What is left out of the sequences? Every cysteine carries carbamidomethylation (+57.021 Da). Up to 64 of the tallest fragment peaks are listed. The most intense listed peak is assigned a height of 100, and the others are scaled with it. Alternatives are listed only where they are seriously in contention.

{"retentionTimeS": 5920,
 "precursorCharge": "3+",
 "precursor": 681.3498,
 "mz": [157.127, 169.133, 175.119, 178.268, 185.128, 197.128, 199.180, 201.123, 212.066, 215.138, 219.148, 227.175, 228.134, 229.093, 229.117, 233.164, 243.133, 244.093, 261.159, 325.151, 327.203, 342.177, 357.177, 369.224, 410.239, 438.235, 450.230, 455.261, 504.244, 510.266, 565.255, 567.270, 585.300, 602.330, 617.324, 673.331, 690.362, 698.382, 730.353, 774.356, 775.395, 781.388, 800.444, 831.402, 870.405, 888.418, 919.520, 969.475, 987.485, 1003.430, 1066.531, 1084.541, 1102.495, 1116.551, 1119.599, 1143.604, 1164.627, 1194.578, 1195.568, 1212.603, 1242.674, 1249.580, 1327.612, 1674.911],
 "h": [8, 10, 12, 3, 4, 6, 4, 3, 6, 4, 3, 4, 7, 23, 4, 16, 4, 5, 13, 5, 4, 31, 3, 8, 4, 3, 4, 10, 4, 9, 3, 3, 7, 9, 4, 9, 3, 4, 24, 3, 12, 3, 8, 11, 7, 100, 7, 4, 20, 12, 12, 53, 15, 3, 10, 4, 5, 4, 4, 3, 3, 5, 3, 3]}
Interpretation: NNLLFIDQPVGTGYSFTR
Estimated probability: 99%
Modifications: none | Monoisotopic mass: 2041.0269 Da | Cleavages seen: 14 of 17 | Protein: Carboxypeptidase (g.40093, A0A1B6GYX6) | Residues: 137-154 | Precursor neutral mass: 2041.028 Da
Assigned peaks:
169.133	int PV-28
175.119	y1
197.128	int PV
199.180	int LL-28
201.123	int ID-28
212.066	b2-17
227.175	int LL
228.134	int NL
229.093	b2
229.117	int ID
233.164	int LF-28
244.093	int DQ
261.159	int LF
325.151	b3-17
342.177	b3
357.177	int IDQ
438.235	b4-17
455.261	b4
504.244	int FIDQ
510.266	y4
585.300	b5-17
602.330	b5
673.331	y5
698.382	b6-17
730.353	y6
831.402	y7
870.405	y8-18
888.418	y8
969.475	y9-18
987.485	y9
1066.531	y10-18
1084.541	y10
1194.578	y11-18
1195.568	y11-17
1212.603	y11
1327.612	y12

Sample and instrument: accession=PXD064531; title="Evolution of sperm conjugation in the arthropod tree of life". Sample conditions: organism: Cuerna striata; material: spermatostyles (pooled from several males); extract: SDS-PAGE gel slice, in-gel tryptic digest; fraction: gel slice 2. Proteins were digested with trypsin. Mass spectrometer: Orbitrap Fusion Lumos.